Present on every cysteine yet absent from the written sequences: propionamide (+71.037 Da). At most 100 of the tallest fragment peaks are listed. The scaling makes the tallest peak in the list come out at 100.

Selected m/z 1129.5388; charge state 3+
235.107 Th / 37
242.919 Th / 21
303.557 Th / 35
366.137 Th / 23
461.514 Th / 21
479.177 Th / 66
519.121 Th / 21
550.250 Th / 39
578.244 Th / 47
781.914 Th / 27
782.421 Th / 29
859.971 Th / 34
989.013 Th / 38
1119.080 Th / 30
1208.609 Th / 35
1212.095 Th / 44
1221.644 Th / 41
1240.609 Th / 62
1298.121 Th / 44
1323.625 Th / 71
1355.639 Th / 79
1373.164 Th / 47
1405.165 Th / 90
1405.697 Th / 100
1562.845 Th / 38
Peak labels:
- 235.107: b2
- 479.177: b4
- 550.250: a5
- 578.244: b5
- 781.914: y15(2+)
- 782.421: y15(2+)+i
- 859.971: y16(2+)
- 989.013: y18(2+)
- 1119.080: y20(2+)
- 1208.609: y23-CH4SO(2+)
- 1212.095: y22(2+)
- 1221.644: y12
- 1240.609: y23(2+)
- 1298.121: y24(2+)
- 1355.639: y25(2+)
- 1405.165: y26(2+)
- 1562.845: y15
First choice: AYEDVVDDGGELM[Oxidation]EERPPFPATAAPLAQPER (prob. 90%)
Molecular formula: C147H224N38O52S
Calculated mass: 3385.5773 Da
Mass error: +5.1 ppm
Explained intensity: 70%
Bond coverage: 12 of 30
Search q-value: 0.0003
Protein: ARVCF delta catenin family member (ARVCF, A0A3Q1LPQ8)
Protein positions: 310-340
Taxon: Bos taurus
Precursor neutral mass: 3385.595 Da
Residues the ladder does not order: A1-Y2, E3-D4, G10-E11, L12-M13, P17-F19, P20-R31

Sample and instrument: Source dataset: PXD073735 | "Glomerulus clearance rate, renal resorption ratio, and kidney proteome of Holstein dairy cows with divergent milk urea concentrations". Sample from Bos taurus. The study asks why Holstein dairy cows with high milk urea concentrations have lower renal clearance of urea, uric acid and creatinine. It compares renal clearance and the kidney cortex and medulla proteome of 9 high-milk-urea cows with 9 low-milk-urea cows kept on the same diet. Sample details: strain: German Holstein; material: kidney cortex and medulla; medium: total mixed ration, 15% crude protein. The protein sample was treated with trypsin for digestion. The spectra were recorded on Q Exactive HF.